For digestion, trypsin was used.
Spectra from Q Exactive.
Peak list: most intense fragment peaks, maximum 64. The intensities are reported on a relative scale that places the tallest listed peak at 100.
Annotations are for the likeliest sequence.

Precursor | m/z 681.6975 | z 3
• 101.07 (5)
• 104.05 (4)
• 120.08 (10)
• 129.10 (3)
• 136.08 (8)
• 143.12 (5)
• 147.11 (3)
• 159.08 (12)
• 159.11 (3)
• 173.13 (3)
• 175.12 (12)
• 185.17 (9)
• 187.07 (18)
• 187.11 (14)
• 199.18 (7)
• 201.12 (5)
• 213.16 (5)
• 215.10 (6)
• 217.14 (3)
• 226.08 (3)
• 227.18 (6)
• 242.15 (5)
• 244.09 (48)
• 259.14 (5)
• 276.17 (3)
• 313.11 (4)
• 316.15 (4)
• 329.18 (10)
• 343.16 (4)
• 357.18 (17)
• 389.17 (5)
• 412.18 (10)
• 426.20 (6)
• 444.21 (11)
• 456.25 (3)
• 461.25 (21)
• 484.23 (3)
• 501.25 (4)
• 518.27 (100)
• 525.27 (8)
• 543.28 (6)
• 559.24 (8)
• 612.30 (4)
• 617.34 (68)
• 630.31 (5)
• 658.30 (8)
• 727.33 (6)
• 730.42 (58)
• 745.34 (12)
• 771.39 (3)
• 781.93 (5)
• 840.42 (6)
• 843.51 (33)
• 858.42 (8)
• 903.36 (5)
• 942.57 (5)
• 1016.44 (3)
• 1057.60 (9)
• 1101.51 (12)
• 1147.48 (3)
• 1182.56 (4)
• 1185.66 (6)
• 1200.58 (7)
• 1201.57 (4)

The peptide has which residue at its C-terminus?
Arginine (R)

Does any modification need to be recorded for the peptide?
None.

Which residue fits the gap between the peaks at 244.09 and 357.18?
Delta = 113.09; match: leucine or isoleucine (L/I) (residue mass 113.08).

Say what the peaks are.
101.07 imm Q | 159.08 a2 | 159.11 int. SV-CO | 173.13 int. LS-CO | 175.12 y1 | 185.17 int. VI-CO | 187.07 b2 | 187.11 int. SV | 199.18 int. IL-CO | 201.12 int. LS | 213.16 int. VI | 215.10 int. DV | 226.08 b3-H2O | 227.18 int. IL | 242.15 int. IQ | 244.09 b3 | 259.14 y2-NH3 | 276.17 y2 | 316.15 int. SDI | 329.18 a4 | 343.16 int. QDV | 357.18 b4 | 389.17 int. SVSD | 426.20 b5-H2O | 444.21 b5 | 456.25 int. IQDV | 461.25 y4 | 501.25 y5-NH3 | 518.27 y5 | 525.27 b6-H2O | 543.28 b6 | 612.30 b7-H2O | 617.34 y6 | 630.31 b7 | 727.33 b8-H2O | 730.42 y7 | 745.34 b8 | 840.42 b9-H2O | 843.51 y8 | 858.42 b9 | 942.57 y9 | 1057.60 y10 | 1101.51 b11 | 1182.56 b12-H2O | 1185.66 y11 | 1200.58 b12

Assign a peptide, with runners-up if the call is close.
DAGLSVSDIQDVILVGGQTR (near certain, 99%)

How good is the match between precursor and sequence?
The calculated value is m/z 681.6954, and the resulting error is +3.1 ppm.